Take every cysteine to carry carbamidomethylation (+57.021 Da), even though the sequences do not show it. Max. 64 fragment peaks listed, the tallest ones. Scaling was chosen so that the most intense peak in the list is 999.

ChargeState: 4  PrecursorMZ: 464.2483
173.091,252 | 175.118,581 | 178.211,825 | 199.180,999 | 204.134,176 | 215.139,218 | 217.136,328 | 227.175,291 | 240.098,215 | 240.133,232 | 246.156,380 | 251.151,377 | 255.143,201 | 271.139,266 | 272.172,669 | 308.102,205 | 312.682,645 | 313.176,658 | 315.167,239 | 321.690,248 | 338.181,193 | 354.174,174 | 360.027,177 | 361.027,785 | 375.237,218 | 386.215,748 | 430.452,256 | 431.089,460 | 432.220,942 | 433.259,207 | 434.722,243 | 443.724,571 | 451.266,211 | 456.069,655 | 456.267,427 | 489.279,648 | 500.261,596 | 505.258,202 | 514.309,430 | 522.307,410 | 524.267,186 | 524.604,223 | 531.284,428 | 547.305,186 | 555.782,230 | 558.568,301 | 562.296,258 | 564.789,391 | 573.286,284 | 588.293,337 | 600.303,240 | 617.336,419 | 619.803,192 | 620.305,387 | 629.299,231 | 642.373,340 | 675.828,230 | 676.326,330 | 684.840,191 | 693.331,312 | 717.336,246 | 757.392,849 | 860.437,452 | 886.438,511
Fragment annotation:
  175.118 y1+ +R
  272.172 y2+ +P
  386.215 y3+ +N
  514.309 y4+ +K
  642.373 y5+ +Q
  321.690 y5++
  757.392 y6+ +D
  886.438 y7+ +E
  443.724 y7++
  500.261 y8++ +I
  564.789 y9++ +E
  693.331 y11++ +EQ
  227.175 b2+ +LL
  255.143 y2-NH3+
  313.176 y5-NH3++
  434.722 y7-H2O++
  555.782 y9-H2O++
  619.803 y10-H2O++
  620.305 y10-NH3++
  199.180 a2+
Likeliest peptide: LLK[+114.0429]EQEIEDQKNPR
P(correct): 99%
Molecular formula: C78H132N24O28
Monoisotopic mass: 1852.9643 Da
Precursor error: -0.1 ppm
Explained intensity: 39%
Backbone bonds with an ion: 11 of 13
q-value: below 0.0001
Stretches of unproven order: E4-Q5

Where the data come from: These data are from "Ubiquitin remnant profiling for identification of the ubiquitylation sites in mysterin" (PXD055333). The sample analysed here came from Homo sapiens. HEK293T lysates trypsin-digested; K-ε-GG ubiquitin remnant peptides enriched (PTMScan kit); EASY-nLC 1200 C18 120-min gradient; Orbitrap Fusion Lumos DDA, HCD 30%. Recorded for this sample: strain: HEK293T; material: cells; genotype: mysterin RING finger and ATPase mutant (H4014N/K2426A/K2775A) overexpression; extract: K-ε-GG ubiquitin remnant peptide enrichment. Proteolysis: trypsin. Spectra were acquired by HCD fragmentation; the instrument was Orbitrap Fusion Lumos.